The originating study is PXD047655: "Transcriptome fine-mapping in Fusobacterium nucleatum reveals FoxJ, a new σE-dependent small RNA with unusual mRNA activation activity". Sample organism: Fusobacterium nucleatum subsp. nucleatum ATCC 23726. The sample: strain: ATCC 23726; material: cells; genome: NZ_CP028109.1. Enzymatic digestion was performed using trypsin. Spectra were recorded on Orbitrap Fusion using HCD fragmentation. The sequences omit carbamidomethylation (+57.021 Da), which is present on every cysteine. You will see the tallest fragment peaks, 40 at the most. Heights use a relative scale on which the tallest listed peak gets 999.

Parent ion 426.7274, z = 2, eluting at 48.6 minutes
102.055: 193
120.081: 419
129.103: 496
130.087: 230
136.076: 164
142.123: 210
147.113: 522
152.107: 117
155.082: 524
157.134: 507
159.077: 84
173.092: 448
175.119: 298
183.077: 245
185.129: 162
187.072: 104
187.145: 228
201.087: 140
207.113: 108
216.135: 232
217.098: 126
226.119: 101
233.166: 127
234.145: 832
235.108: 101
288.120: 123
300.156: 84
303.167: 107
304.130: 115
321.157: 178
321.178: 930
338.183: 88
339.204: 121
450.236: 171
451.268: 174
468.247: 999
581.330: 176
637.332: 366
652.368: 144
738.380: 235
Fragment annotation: y1 at 147.113; y2 at 234.145; y3 at 321.178; y4 at 468.247; y5 at 581.330; y6 at 652.368; b2 at 201.087; y1-H2O at 129.103; y1-NH3 at 130.087; y2-H2O at 216.135; y3-H2O at 303.167; y4-H2O at 450.236; b2-H2O at 183.077; a1 at 102.055; a2 at 173.092; internal AI-CO at 157.134; internal AI at 185.129; internal FS-CO at 207.113; internal FS-H2O at 217.098; internal FS at 235.108; F immonium at 120.081
Best hit: EAAIFSSK
ID confidence: 0.99
Mods: none
Elemental formula: C38H61N9O13
Calculated monoisotopic mass: 851.4389 Da
Error: +1.6 ppm
Intensity explained: 68%
Backbone bonds with an ion: 6 of 7
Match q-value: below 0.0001
Source protein: Large ribosomal subunit protein uL24 (rplX, Q8RIG6)
Location: 72-79
Protein's organism: Fusobacterium nucleatum
Observed mass: 851.440 Da